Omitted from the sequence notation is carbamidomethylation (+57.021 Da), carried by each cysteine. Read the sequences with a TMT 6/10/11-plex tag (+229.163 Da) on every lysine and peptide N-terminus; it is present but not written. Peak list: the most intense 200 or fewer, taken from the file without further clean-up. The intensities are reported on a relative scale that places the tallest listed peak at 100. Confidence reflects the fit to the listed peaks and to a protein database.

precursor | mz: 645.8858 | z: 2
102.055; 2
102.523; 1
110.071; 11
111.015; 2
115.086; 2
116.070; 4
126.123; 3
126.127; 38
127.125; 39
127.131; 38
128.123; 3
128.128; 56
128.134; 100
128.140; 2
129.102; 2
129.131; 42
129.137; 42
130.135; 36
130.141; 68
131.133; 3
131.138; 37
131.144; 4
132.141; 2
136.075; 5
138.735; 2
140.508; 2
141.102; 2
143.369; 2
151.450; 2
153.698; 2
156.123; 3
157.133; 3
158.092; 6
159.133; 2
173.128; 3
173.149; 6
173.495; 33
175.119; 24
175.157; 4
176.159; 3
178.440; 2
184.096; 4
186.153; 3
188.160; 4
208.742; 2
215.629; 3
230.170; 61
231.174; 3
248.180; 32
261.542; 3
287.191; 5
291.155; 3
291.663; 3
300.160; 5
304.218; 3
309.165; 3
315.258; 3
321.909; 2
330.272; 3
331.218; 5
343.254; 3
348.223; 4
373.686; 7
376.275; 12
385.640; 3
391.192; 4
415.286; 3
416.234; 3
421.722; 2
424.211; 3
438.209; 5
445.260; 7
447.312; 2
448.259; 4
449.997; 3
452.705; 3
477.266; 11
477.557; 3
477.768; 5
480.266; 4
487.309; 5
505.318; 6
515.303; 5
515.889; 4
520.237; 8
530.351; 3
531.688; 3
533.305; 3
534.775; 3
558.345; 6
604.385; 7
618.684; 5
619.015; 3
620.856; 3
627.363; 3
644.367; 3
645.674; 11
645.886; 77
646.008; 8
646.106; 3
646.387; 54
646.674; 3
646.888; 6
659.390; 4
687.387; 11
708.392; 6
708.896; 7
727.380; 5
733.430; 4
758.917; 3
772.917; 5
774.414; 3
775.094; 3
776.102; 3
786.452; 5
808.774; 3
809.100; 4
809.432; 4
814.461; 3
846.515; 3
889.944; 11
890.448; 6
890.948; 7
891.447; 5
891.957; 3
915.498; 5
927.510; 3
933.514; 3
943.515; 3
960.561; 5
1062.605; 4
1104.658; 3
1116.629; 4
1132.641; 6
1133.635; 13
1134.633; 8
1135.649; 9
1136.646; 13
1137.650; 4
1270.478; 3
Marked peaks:
376.28 y(1)+
505.32 y(2)+
604.39 y(3)+
733.43 y(4)+
846.52 y(5)+
960.56 y(6)+
331.22 b(1)+
445.26 b(2)+
558.35 b(3)+
687.39 b(4)+
786.45 b(5)+
915.50 b(6)+
487.31 y(2)-H2O+
530.35 a(3)+
659.39 a(4)+
645.89 precursor++
102.06 E immonium
230.17 intact tag
126.12 tag reporter
126.13 tag reporter
127.13 tag reporter
127.13 tag reporter
128.12 tag reporter
128.13 tag reporter
128.13 tag reporter
128.14 tag reporter
129.13 tag reporter
129.14 tag reporter
130.14 tag reporter
130.14 tag reporter
131.13 tag reporter
131.14 tag reporter
131.14 tag reporter
132.14 tag reporter isotope
231.17 intact tag isotope
646.39 precursor++ isotope
646.89 precursor++ 2nd isotope
Best match: TNIEVEK
Reliability: high
Alternative assignments: none
Modifications: only the fixed ones | Molecular formula: C51[13C]8H101N11[15N]2O18 | Monoisotopic mass: 1289.7597 Da | Error: -2.0 ppm | Intensity explained: 61% | Order not fixed by the main ion series: none

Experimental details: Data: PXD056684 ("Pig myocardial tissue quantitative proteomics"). organism=Sus scrofa domesticus. Experimental condition: strain: Large White; material: myocardial tissue. Peptides were produced with trypsin as the protease. Instrument used: Orbitrap Fusion. Fragmentation used: HCD.